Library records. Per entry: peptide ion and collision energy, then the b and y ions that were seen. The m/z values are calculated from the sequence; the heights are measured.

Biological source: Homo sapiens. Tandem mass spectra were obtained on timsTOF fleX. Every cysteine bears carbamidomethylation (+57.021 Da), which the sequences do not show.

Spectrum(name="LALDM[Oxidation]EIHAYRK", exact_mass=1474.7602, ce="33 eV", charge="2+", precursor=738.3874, peakList=[(537.314,1000,"y4"),(560.275,922,"b5"),(787.457,719,"y6"),(916.500,688,"y7"),(413.239,594,"b4"),(802.401,594,"b7"),(1010.498,578,"b9"),(674.373,406,"y5")])

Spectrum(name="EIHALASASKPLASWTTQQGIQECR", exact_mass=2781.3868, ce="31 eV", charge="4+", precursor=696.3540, peakList=[(509.740,1000,"y8(2+)"),(592.251,1000,"y4"),(762.356,936,"y6"),(839.404,923,"y14(2+)"),(688.880,885,"b14(2+)"),(1039.537,859,"b20(2+)"),(1119.521,859,"y9"),(832.444,820,"b16(2+)"),(946.997,820,"b18(2+)"),(635.351,808,"b6"),(705.335,808,"y5"),(645.364,718,"b13(2+)"),(451.230,667,"b4"),(781.920,628,"b15(2+)"),(722.383,603,"b7"),(564.314,590,"b5"),(890.415,590,"y7"),(793.420,564,"b8"),(1018.473,551,"y8"),(747.344,436,"y12(2+)"),(380.193,372,"b3"),(1376.753,372,"b14"),(1031.013,282,"y18(2+)")])

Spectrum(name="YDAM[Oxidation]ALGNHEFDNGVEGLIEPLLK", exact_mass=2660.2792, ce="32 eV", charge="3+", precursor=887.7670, peakList=[(975.420,1000,"b18(2+)"),(738.313,840,"b7"),(825.846,790,"b15(2+)"),(681.291,750,"b6"),(776.312,720,"b14(2+)"),(1031.962,680,"b19(2+)"),(559.732,660,"b10(2+)"),(279.098,630,"b2"),(712.460,580,"y6"),(1201.552,580,"b22(2+)"),(497.170,550,"b4"),(918.878,550,"b17(2+)"),(747.801,540,"b13(2+)"),(882.566,500,"y8"),(470.334,480,"y4"),(890.368,460,"b16(2+)"),(991.005,460,"y18(2+)"),(1118.457,450,"b10"),(599.376,440,"y5"),(1145.010,420,"b21(2+)"),(1011.608,400,"y9"),(825.544,390,"y7"),(1096.484,250,"b20(2+)"),(1281.741,230,"y12"),(1543.837,230,"y14")])

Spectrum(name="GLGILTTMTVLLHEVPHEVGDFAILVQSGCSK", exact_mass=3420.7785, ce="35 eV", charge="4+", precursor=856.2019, peakList=[(496.266,1000,"y9(2+)"),(454.302,500,"b5"),(666.288,478,"y6"),(991.524,456,"y9"),(1218.123,434,"y22(2+)"),(765.356,427,"y7"),(538.229,331,"y5"),(987.554,272,"b10"),(1216.138,265,"b23(2+)"),(740.416,250,"b14(2+)"),(1272.680,81,"b24(2+)")])

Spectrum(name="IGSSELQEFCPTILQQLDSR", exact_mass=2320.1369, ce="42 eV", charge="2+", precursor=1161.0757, peakList=[(991.473,1000,"b9"),(262.151,962,"y2"),(618.321,825,"y5"),(377.178,775,"y3"),(1151.504,712,"b10"),(859.463,700,"y7"),(1462.688,663,"b13"),(474.219,462,"b5"),(746.379,438,"y6"),(1170.648,438,"y10"),(844.405,425,"b8"),(490.262,387,"y4"),(715.362,375,"b7"),(1330.678,112,"y11")])

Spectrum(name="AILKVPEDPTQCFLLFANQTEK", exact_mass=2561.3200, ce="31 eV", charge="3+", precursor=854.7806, peakList=[(532.803,1000,"b10(2+)"),(806.924,870,"b14(2+)"),(605.827,780,"y10(2+)"),(690.342,780,"y6"),(1210.647,780,"y10"),(837.410,770,"y7"),(596.832,690,"b11(2+)"),(532.293,640,"y9(2+)"),(750.382,600,"b13(2+)"),(950.494,580,"y8"),(937.000,570,"b16(2+)"),(848.922,550,"y14(2+)"),(1093.569,530,"b19(2+)"),(676.848,510,"b12(2+)"),(1019.483,510,"y17(2+)"),(1063.578,510,"y9"),(972.519,480,"b17(2+)"),(1064.599,420,"b10"),(1192.657,410,"b11"),(1189.607,400,"y20(2+)"),(377.203,380,"y3"),(505.262,360,"y4"),(426.307,340,"b4"),(525.376,330,"b5"),(866.498,270,"b8"),(863.466,240,"b15(2+)"),(1352.688,190,"b12"),(619.305,120,"y5")])

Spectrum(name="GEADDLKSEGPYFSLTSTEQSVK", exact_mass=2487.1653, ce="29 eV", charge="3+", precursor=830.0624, peakList=[(855.896,1000,"b16(2+)"),(778.394,977,"y7"),(705.315,965,"b13(2+)"),(1078.487,965,"b20(2+)"),(590.314,802,"y5"),(550.249,791,"b11(2+)"),(1262.554,709,"b12"),(461.272,628,"y4"),(729.341,628,"b7"),(1151.558,628,"y21(2+)"),(772.386,616,"y14(2+)"),(743.875,570,"y13(2+)"),(992.526,570,"y9"),(1122.003,570,"b21(2+)"),(540.283,546,"y10(2+)"),(601.246,546,"b6"),(373.135,500,"b4"),(1171.537,488,"b22(2+)"),(1002.437,477,"b10"),(1079.558,465,"y10"),(879.442,395,"y8"),(949.936,384,"b18(2+)"),(691.362,349,"y6"),(880.423,326,"y16(2+)"),(805.373,256,"b15(2+)"),(1226.626,221,"y11"),(1014.458,105,"b19(2+)")])